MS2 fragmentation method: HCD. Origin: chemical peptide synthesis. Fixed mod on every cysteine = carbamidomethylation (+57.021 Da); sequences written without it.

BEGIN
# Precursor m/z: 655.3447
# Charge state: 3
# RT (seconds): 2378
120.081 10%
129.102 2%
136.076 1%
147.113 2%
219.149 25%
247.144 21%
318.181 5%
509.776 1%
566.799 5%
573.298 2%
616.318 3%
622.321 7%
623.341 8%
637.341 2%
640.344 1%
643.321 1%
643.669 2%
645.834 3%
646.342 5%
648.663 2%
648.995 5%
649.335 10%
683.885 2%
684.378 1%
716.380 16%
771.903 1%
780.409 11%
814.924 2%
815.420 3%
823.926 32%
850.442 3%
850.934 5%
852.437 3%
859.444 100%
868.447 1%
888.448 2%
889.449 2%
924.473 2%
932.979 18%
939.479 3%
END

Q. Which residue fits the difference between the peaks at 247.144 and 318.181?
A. Taking the difference yields 71.037, in agreement with alanine (A), residue mass 71.037.

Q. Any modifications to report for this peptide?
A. No reportable modification.

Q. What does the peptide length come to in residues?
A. Its length is 17 residues.

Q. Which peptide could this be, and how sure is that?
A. {"VFASQWLNARQVVCGTK": "firm, 99%"}

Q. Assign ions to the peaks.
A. y(1)+ at 147.113, y(9)++ at 509.776, y(10)++ at 566.799, y(11)++ at 623.341, y(12)++ at 716.380, y(13)++ at 780.409, y(14)++ at 823.926, y(15)++ at 859.444, y(15)+++ at 573.298, y(16)++ at 932.979, y(16)+++ at 622.321, b(2)+ at 247.144, b(3)+ at 318.181, y(1)-H2O+ at 129.102, y(13)-NH3++ at 771.903, y(14)-H2O++ at 814.924, y(15)-H2O++ at 850.442, y(15)-NH3++ at 850.934, y(16)-NH3++ at 924.473, a(2)+ at 219.149, p-H2O+++ at 649.335, imm(F) at 120.081, y(14)-H2O++ 13C at 815.420